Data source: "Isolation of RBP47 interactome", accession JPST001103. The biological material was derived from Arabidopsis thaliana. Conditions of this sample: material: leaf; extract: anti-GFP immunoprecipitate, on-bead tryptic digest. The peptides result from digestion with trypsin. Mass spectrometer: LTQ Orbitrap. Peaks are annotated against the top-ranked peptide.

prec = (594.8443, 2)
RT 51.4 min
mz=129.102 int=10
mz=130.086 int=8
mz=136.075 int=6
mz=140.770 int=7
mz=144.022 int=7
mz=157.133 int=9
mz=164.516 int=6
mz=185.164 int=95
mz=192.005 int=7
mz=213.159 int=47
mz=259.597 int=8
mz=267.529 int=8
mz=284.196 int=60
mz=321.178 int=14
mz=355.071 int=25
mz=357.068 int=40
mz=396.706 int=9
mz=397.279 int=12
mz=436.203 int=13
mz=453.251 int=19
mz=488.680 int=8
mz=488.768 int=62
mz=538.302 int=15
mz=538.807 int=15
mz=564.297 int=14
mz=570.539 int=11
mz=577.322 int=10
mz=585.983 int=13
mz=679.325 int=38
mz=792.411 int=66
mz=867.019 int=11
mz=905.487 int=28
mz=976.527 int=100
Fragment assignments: 321.18 y3 +SSK, 436.20 y4 +D, 564.30 y5 +K, 679.33 y6 +D, 792.41 y7 +I, 396.71 y7 2+, 905.49 y8 +L, 453.25 y8 2+, 976.53 y9 +A, 488.77 y9 2+, 538.30 y10 2+ +V, 213.16 b2 +LV, 284.20 b3 +A, 397.28 b4 +L, 129.10 y1-H2O, 130.09 y1-NH3, 185.16 a2, 538.81 y10 2+ isotope
First choice: LVALIDKDSSK
Probability: 99%
Close rivals: none found
PTMs: none
Error: -1.8 ppm
Share of listed intensity explained: 78%
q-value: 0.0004
Observed mass: 1187.674 Da